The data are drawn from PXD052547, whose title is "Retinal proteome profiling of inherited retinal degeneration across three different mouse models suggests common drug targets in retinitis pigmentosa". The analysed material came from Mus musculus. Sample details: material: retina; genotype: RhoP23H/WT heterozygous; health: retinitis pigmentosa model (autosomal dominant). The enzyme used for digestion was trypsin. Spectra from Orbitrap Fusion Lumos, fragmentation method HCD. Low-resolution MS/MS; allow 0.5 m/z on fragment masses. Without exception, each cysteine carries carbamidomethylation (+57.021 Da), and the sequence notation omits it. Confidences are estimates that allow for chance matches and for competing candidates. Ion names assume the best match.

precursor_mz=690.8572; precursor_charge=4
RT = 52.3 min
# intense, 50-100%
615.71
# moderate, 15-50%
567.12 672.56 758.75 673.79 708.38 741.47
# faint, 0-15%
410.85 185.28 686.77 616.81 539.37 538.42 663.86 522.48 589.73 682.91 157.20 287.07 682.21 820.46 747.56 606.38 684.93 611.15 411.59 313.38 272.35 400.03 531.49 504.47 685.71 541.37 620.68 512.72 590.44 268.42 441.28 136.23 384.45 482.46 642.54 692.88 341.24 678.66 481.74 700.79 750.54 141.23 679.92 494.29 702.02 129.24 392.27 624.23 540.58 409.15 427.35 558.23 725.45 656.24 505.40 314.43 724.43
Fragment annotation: 136.23 (imm. Y), 157.20 (a2+ or y1-H2O+), 185.28 (b2+), 410.85 (y7++), 522.48 (b5+), 567.12 (y11++ or b12++), 615.71 (y12++), 672.56 (y13++), 686.77 (p-H2O++++), 747.56 (y23+++), 758.75 (y15++), 820.46 (y7+)
Matches: {"LASSYPSQAGVALTANPGPSAPLHSNPR": "fairly high"}
Mods: none
Theoretical neutral mass: 2759.3991 Da
Precursor error: +0.2 ppm
Intensity explained: 41%
Backbone bonds with an ion: 6 of 27
Taxon: Mus musculus